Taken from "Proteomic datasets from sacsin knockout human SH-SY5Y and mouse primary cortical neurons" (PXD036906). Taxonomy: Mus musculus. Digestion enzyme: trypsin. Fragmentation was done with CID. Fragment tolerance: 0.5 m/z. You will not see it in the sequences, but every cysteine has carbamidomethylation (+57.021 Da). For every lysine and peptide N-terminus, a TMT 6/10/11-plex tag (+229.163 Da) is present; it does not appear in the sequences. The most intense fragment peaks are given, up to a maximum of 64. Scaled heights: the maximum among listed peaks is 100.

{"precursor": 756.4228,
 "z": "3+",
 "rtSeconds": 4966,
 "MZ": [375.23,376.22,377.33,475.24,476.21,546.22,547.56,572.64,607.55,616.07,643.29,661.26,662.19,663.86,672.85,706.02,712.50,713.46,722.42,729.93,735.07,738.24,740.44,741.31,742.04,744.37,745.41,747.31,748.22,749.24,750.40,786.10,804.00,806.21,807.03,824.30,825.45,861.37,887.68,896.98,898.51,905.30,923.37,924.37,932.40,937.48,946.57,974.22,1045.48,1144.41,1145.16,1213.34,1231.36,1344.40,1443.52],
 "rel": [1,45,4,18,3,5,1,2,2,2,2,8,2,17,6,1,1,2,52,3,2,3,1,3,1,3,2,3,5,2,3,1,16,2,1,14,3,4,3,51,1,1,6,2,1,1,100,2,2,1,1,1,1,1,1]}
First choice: TTGSTAPLDASLVYDAVK
Confidence: 0.99
Competing matches: none in contention
Monoisotopic mass: 2266.2462 Da
Matched intensity: 87%
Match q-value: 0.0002
Protein match: C-Jun-amino-terminal kinase-interacting protein 2 (Mapk8ip2, Q9ERE9)
Location: 499-516
Taxon: Mus musculus
Measured neutral mass: 2266.247 Da
What each peak is: 946.57 b_17++, 722.42 b_13++, 896.98 b_16++, 376.22 y_1+, 475.24 y_2+, 663.86 b_12-H2O++, 804.00 b_14++, 824.30 y_5+, 661.26 y_4+, 923.37 y_6+, 672.85 b_12++, 748.22 b_6+, 546.22 y_3+, 377.33 y_1+ M+1, 861.37 b_15++, 476.21 y_2+ M+1, 825.45 y_5+ M+1, 750.40 p-H2O+++, 572.64 b_10++, 749.24 b_6+ M+1, 662.19 y_4+ M+1, 924.37 y_6+ M+1, 1144.41 b_10+